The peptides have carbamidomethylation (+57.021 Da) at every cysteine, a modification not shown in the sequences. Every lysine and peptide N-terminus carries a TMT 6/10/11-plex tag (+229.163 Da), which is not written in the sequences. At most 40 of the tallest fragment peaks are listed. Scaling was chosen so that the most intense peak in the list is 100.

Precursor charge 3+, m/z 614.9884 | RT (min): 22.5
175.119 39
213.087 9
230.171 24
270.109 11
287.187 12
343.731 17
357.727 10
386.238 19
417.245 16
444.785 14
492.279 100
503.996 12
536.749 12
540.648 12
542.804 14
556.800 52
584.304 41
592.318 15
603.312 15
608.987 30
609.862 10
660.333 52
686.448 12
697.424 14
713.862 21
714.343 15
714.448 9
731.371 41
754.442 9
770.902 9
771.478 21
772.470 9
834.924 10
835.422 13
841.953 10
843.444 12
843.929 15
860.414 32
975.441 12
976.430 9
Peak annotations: y1 +R at 175.119, y3 +LE at 417.245, y5 +GE at 603.312, y6 +G at 660.333, y7 +A at 731.371, y8 +E at 860.414, y9 +D at 975.441, y10(2+) +P at 536.749, b5 at 714.448, b5(2+) at 357.727, b6(2+) +G at 386.238, b8(2+) +PD at 492.279, b9(2+) +E at 556.800, b10(2+) +A at 592.318, b13(2+) +GGE at 713.862, b15(2+) +LE at 834.924, y7-NH3 at 714.343, b5-NH3 at 697.424, b6-NH3 at 754.442, a5 at 686.448, precursor-H2O(3+) at 608.987, int(PD) at 213.087, int(GPD) at 270.109, intact tag at 230.171, b15(2+) M+1 at 835.422
Matches:
1. RGSALGPDEAGGELER (99%)
PTMs: only the fixed ones
Molecular formula: C73[13C]4H128N23[15N]O28
Theoretical neutral mass: 1841.9434 Da
Error: -0.0 ppm
Share of listed intensity explained: 73%
Cleavages seen: 9 of 15
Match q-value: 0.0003
From protein: Liprin-alpha-3 (Ppfia3, P60469)
Taxon: Mus musculus
Neutral mass: 1841.943 Da
Residues whose order the peaks leave open: R1-L5, G12-E13, L14-E15

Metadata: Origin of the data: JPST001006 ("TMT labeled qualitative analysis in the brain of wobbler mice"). Biological source: Mus musculus. The sample: material: brain; tmt mix: wobbler and wild type; fraction: 12. Enzymatic digestion was performed using trypsin. MS/MS acquired on Q Exactive.